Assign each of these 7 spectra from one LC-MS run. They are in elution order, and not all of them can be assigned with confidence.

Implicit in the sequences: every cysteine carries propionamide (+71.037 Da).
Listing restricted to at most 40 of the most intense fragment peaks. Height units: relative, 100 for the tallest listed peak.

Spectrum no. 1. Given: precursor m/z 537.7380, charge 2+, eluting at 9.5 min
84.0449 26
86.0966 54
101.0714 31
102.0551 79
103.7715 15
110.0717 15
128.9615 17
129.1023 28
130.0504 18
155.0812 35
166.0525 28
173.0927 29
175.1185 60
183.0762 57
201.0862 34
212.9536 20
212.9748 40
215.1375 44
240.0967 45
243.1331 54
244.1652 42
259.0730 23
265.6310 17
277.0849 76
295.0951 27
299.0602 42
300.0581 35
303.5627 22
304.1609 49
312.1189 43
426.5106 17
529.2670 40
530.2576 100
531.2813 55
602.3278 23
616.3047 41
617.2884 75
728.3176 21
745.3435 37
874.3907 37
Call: EAEQSPQ(deam)ER (high, 95%)
Matched peaks: y1 at 175.12, y2 at 304.16, y4 at 530.26, y4^2 at 265.63, y5 at 617.29, y6 at 745.34, y7 at 874.39, b2 at 201.09, y6-NH3 at 728.32, b2-H2O at 183.08, b3-H2O at 312.12, a1 at 102.06, a2 at 173.09, immonium E-H2O at 84.04, immonium Q at 101.07

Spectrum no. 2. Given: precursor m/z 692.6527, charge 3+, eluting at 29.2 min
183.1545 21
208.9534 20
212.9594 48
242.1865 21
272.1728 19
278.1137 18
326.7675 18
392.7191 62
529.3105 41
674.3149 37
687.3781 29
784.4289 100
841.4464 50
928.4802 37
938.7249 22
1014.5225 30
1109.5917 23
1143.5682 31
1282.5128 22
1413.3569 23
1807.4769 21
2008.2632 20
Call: AGPGSGSGM(ox)GGGSATSGPGTGSLPR (moderate, 65%) or AGP(ox)GSGSGMGGGSATSGPGTGSLPR (very low, 25%)
The fragments leave the site open.
Matched peaks for the first candidate: y2 at 272.17, y5 at 529.31, y7 at 687.38, y8 at 784.43, y8^2 at 392.72, y9 at 841.45, y10 at 928.48

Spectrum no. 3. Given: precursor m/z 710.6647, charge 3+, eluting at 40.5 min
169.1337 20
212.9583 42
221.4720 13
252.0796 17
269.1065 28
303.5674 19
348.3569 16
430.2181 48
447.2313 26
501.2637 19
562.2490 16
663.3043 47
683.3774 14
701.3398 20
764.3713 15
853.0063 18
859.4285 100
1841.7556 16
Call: MHPVEGICSSGTPVTDSQGR with an M+1 precursor (high, 90%)
Matched peaks: y4 at 447.23, y5 at 562.25, y6 at 663.30, y8 at 859.43, y8^2 at 430.22, b2 at 269.11, b7 at 764.37

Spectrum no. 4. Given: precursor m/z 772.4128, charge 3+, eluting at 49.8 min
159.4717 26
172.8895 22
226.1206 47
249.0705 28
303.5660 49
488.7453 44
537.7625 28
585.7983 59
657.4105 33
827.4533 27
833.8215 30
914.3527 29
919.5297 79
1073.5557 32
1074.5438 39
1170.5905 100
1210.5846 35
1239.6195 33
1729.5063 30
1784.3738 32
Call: LPLQPELQPQPPPPQHDSPAK with an M+1 precursor (low, 60%)
Matched peaks: y9^2 at 488.75, y11 at 1170.59, y11^2 at 585.80, b8 at 919.53

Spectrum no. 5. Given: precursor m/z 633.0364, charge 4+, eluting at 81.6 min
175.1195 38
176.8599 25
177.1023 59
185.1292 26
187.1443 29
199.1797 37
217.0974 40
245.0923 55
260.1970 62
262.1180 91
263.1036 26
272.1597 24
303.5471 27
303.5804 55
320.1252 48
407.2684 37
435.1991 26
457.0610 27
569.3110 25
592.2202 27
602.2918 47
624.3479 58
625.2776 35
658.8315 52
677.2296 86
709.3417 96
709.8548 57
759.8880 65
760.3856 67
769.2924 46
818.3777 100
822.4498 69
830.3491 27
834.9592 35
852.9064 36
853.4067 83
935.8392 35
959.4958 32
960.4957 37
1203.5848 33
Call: CSDGWGFDATTLDEHGNMLFLK with an M+1 precursor (high, 90%)
Matched peaks: y2 at 260.20, y3 at 407.27, y7 at 822.45, y8 at 959.50, y10 at 1203.58, y10^2 at 602.29, y11^2 at 658.83, y13^2 at 759.89, y15^2 at 852.91, b6 at 677.23, int. GFD at 320.13, y13^2+i at 760.39, y15^2+i at 853.41, y8+i at 960.50

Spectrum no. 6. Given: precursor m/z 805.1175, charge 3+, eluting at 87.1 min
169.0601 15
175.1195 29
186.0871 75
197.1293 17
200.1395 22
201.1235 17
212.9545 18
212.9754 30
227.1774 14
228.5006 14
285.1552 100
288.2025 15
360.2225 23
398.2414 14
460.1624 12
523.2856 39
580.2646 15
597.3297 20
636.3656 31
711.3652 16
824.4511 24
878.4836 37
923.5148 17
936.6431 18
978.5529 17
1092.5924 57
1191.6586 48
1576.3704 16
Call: GQVLPADSLLNIVDVELIYGGVK with an M+1 precursor (high, 90%)
Matched peaks: y4 at 360.22, y5 at 523.29, y6 at 636.37, y10 at 1092.59, y11 at 1191.66, b2 at 186.09, b3 at 285.16, b4 at 398.24, b2-NH3 at 169.06, int. SL at 201.12

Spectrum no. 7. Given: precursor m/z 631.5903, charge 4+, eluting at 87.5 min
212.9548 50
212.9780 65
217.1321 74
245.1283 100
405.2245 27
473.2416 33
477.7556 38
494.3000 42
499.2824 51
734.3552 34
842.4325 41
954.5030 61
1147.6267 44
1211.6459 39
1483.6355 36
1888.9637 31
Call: KLEQPMNLIPFVETAM(ox)GLLSFK with an M+1 precursor (low, 60%)
Matched peaks: y4 at 494.30, y11 at 1211.65, b4 at 499.28, b8 at 954.50, b8^2 at 477.76, b10-NH3 at 1147.63

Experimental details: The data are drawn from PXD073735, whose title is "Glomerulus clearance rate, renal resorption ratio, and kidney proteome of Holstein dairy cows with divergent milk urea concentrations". The sample derives from Bos taurus. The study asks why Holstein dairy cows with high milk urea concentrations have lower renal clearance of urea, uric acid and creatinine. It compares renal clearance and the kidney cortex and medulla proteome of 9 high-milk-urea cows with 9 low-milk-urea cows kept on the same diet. Conditions of this sample: strain: German Holstein; material: kidney cortex and medulla; medium: total mixed ration, 15% crude protein. The digesting enzyme was trypsin. These spectra were measured on Q Exactive HF.